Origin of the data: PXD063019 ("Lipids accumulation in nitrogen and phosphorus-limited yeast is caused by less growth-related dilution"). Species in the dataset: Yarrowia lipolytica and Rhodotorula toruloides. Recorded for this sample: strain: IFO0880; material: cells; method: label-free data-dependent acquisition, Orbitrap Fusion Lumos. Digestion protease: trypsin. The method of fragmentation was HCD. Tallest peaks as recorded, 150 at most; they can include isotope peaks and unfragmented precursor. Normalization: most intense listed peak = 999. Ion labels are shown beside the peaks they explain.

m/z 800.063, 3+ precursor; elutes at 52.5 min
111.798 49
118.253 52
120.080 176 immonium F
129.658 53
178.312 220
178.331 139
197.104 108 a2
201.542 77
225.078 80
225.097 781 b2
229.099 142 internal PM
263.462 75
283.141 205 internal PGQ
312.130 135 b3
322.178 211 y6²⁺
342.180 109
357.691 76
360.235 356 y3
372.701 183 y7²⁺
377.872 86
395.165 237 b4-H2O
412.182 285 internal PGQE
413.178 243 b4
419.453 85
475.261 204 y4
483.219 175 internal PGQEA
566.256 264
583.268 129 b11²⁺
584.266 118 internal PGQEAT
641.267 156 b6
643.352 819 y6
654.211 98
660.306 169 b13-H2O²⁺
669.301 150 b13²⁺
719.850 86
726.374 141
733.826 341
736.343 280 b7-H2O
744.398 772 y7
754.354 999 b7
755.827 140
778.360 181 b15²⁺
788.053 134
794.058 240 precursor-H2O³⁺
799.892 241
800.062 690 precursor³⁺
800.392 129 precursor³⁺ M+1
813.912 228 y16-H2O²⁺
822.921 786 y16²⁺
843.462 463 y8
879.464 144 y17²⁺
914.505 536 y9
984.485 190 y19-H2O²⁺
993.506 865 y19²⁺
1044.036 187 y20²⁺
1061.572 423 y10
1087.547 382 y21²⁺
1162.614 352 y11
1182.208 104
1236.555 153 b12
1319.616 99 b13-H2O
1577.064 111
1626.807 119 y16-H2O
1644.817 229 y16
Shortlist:
* SHSTPMLPGQEATFAVTPADGRK (99%)
Modifications: none; Formula: C103H164N30O34S; Share of listed intensity explained: 83%; Bonds covered: 14 of 22; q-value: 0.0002; Source protein: BY PROTMAP: gi|472586765|gb|EMS24284.1| ABC metal ion transporter, putative [Rhodosporidium toruloides NP11] gi|647398178|emb|CDR41822.1| RHTO0S06e06766g1_1 [Rhodosporidium toruloides] (FGENESH: predicted gene_3.451, A0A0K3C8S5); Position in protein: 310-332; Taxon: Rhodotorula toruloides; Residues the ladder does not order: S1-H2, P5-M6, P8-E11, P18-A19, G21-K23